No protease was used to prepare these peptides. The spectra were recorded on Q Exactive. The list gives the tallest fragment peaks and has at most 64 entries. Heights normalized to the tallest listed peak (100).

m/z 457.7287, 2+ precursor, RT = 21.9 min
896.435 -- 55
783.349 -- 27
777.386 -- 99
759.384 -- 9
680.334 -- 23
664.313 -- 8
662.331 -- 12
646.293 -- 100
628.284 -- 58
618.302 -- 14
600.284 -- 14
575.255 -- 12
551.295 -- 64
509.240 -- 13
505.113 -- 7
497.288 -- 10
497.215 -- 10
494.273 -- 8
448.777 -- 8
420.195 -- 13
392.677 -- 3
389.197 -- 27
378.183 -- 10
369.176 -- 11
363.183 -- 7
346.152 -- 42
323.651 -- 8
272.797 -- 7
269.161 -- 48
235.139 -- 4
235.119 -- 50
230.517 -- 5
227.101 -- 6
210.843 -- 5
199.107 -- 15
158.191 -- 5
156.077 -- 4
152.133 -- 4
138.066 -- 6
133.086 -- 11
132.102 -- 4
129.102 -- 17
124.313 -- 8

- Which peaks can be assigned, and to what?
  y_1 132.10; internal PE-CO 199.11; internal PE 227.10; b_2 235.12; y_2 269.16; b_7(2+) 323.65; b_3-H2O 346.15; y_8(2+) 389.20; y_5 494.27; y_6 551.30; b_6 575.26; a_7 618.30; b_7-H2O 628.28; b_7 646.29; y_7-H2O 662.33; y_7 680.33; y_8-H2O 759.38; y_8 777.39; b_8 783.35

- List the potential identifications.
  HPEGPGAHL (prob. 99%)

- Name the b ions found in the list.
  b2, b6, b7 and b8.

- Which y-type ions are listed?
  y1, y2, y5, y6, y7 and y8.

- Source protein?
  Mitochondrial import receptor subunit TOM70 (TOMM70, O94826), residues 98 to 106.